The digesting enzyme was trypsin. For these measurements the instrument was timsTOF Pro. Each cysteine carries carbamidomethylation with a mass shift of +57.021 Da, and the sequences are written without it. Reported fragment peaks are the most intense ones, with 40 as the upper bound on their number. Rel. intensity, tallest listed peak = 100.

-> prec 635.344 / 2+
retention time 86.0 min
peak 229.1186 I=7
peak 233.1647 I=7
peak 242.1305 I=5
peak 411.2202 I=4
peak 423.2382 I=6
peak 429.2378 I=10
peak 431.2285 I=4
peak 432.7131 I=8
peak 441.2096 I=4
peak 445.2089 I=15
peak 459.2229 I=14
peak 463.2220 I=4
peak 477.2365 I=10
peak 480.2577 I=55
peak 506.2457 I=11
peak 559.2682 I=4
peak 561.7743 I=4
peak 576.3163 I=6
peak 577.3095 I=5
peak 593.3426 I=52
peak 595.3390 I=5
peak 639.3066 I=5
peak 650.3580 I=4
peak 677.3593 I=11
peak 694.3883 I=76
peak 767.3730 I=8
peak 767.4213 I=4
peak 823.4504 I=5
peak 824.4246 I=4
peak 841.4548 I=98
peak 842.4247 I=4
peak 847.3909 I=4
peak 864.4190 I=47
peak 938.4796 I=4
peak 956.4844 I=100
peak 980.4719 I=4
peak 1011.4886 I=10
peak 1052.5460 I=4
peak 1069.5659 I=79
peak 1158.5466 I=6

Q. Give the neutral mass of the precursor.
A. Subtract 1.00728 from the m/z and multiply the result by 2: 1268.673 Da.

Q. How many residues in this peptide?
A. Peptide length = 11 residues.

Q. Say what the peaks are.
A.
956.4844 y8
841.4548 y7
1069.5659 y9
694.3883 y6
480.2577 y4
593.3426 y5
677.3593 b6
477.2365 LDFT internal
429.2378 b4
229.1186 LD internal
423.2382 y3
576.3163 y5-NH3
823.4504 y7-H2O
411.2202 b4-H2O
938.4796 y8-H2O
824.4246 y7-NH3
1052.5460 y9-NH3
463.2220 y4-NH3

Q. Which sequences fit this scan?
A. SILDFTIGFTR
Assignment confidence: high

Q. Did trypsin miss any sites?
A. No missed cleavages.

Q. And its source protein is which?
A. Serpin domain-containing protein (XAT740_LOCUS25844, A0A814ZJ78, Adineta ricciae), residues 33 to 43.

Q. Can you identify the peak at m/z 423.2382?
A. Identity of m/z 423.2382: y3 - the last 3 residues (FTR), charge 1+.

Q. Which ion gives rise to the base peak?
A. m/z 956.4844 is y8: the last 8 residues (DFTIGFTR), charge 1+.